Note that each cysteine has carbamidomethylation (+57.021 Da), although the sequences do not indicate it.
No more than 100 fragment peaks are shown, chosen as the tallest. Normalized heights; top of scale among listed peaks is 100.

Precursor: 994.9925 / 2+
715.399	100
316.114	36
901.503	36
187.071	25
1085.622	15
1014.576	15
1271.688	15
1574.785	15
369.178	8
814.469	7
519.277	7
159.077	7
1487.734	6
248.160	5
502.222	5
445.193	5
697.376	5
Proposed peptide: GQ(+0.98)EVSDTGEAISVPVGDVTK - very strong
Modifications: deamidation on Q2; Monoisotopic mass: 1987.9586 Da; Error: +6.0 ppm; Backbone bonds with an ion: 12 of 19; Neutral mass: 1987.970 Da
Ion assignments: [(248.160, "y_2 +TK"), (519.277, "y_5 +GDV"), (715.399, "y_7 +PV"), (814.469, "y_8 +V"), (901.503, "y_9 +S"), (1014.576, "y_10 +I"), (1085.622, "y_11 +A"), (1271.688, "y_13 +GE"), (1487.734, "y_15 +DT"), (1574.785, "y_16 +S"), (187.071, "b_2 +GQ(+0.98)"), (316.114, "b_3 +E"), (502.222, "b_5 +VS"), (697.376, "y_7-H2O"), (159.077, "a_2"), (369.178, "internal-PVGD"), (445.193, "internal-Q(+0.98)EVS")]

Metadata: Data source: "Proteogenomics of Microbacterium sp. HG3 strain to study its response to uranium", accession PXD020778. Sampled organism(s): Microbacterium sp. The study examines the proteome of Microbacterium sp. HG3 exposed to 10 µM uranyl nitrate compared with unexposed control cultures. Samples were taken 30 min, 4 h and 24 h after exposure, and spectra were searched against a protein database derived from the strain's complete genome. The proteins underwent trypsin digestion. MS instrument: Q Exactive HF.